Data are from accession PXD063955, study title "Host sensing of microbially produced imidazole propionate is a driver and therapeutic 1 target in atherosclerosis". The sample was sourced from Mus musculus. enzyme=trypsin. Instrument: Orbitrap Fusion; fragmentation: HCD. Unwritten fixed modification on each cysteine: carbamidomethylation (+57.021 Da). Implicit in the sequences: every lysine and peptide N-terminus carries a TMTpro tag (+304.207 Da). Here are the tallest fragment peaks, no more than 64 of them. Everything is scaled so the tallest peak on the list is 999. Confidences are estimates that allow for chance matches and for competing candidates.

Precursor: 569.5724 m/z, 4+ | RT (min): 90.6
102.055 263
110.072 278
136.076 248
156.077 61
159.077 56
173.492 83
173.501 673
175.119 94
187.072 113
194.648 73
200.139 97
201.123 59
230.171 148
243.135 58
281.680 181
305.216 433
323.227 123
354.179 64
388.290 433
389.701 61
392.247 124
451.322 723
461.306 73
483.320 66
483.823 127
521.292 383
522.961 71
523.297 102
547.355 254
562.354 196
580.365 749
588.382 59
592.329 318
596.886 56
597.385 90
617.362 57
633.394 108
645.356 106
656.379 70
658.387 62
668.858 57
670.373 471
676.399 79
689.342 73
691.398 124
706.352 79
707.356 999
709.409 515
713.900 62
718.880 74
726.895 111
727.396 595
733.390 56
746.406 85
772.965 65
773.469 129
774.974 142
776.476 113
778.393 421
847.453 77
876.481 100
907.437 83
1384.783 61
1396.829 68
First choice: SEADAEKNLEEK
Match probability: 99%
Formula: C79[13C]21H166N18[15N]6O34
Calculated monoisotopic mass: 2274.2525 Da
Explained intensity: 62%
Bonds covered: 11 of 11
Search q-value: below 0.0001
Protein: Nucleolin (Ncl, P09405)
Location: 440-451
Stretches of unproven order: none
Peak annotations: 707.356 [b4]; 580.365 [y2]; 451.322 [y1]; 727.396 [b8++]; 709.409 [y3]; 670.373 [b7++]; 305.216 [tag ion]; 778.393 [b5]; 521.292 [b2]; 592.329 [b3]; 102.055 [imm. E]; 547.355 [internal KN]; 562.354 [y2-H2O]; 281.680 [y2-H2O++]; 392.247 [b1]; 691.398 [y3-H2O]; 187.072 [internal AD]; 633.394 [internal AEK]; 907.437 [b6]; 676.399 [internal EKN]; 718.880 [b8-NH3++]; 689.342 [b4-H2O]; 658.387 [internal EKN-H2O]; 243.135 [internal LE]; 159.077 [internal AD-CO]